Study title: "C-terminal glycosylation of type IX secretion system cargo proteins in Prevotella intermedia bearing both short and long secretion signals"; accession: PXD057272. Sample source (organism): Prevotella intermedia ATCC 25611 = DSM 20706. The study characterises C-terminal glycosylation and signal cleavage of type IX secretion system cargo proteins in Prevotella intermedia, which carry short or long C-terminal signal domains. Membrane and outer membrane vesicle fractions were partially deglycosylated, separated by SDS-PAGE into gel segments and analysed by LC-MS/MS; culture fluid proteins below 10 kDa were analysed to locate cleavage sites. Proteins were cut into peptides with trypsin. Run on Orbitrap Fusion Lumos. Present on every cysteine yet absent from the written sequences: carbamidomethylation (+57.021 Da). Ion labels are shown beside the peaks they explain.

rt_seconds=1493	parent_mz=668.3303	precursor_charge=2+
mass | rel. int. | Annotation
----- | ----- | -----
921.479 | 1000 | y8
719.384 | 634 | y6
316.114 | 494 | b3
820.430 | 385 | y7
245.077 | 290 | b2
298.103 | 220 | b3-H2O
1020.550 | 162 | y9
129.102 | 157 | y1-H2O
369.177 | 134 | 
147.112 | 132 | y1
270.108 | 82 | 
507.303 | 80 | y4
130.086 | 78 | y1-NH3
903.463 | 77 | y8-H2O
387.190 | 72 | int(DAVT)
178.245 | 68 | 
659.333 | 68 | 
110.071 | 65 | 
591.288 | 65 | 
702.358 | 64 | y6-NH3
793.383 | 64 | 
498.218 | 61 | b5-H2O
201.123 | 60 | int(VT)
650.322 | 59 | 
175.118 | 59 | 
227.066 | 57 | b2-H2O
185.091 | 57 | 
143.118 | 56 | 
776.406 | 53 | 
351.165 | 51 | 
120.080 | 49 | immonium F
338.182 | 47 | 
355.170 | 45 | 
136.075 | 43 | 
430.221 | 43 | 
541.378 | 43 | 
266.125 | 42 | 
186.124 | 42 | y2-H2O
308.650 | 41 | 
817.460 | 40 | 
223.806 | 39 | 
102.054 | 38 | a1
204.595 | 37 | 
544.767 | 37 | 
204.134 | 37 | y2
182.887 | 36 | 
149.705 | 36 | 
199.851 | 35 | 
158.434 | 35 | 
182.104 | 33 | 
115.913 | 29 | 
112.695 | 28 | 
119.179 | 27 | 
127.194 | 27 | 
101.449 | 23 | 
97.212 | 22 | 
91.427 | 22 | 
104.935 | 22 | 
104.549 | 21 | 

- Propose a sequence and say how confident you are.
  EDAVTTPDRFGK, probability 99%